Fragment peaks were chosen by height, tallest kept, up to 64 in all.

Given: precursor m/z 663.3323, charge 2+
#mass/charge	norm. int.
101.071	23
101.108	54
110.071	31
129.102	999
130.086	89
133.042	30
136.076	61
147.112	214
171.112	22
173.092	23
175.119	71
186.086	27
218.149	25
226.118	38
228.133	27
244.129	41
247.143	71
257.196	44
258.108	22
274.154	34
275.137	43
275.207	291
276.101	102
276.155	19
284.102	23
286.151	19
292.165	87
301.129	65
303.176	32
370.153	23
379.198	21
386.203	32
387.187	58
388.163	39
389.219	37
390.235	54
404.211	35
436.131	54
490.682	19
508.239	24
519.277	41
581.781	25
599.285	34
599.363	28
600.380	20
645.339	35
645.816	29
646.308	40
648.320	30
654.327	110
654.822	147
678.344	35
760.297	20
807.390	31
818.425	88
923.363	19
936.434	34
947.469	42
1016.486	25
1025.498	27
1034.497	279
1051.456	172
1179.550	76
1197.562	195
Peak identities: 101.11 a1, 129.10 y1-18, 130.09 y1-17, 136.08 Imm-Y, 147.11 y1, 171.11 internal GL, 244.13 internal DK, 257.20 y2-18, 274.15 b2-18, 275.14 b2-17, 275.21 y2, 292.17 b2, 379.20 b3, 387.19 internal SEGL, 390.24 y3, 508.24 b4, 519.28 y4, 599.29 y10(2+), 648.32 y5, 654.33 parent-18(2+), 654.82 parent-17(2+), 678.34 b6, 807.39 b7, 818.43 y7, 936.43 b8, 947.47 y8, 1016.49 y9-18, 1034.50 y9, 1051.46 b9, 1179.55 b10, 1197.56 y10
ID: KYSEGLEEDKK
Estimated probability: 99%
PTMs: none
Elemental formula: C57H92N14O22
Share of listed intensity explained: 75%
Bond coverage: 9 of 10
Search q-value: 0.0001
Taxon: Arabidopsis thaliana
Precursor neutral mass: 1324.650 Da

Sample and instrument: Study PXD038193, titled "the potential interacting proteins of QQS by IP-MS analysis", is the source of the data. Sample organism: Arabidopsis thaliana. Sample conditions: material: anthers; time: flower stage 12-15; genotype: wild type; extract: anti-FLAG immunoprecipitation. Proteins were proteolysed with trypsin. The fragmentation method was HCD, and the measurements were made on LTQ.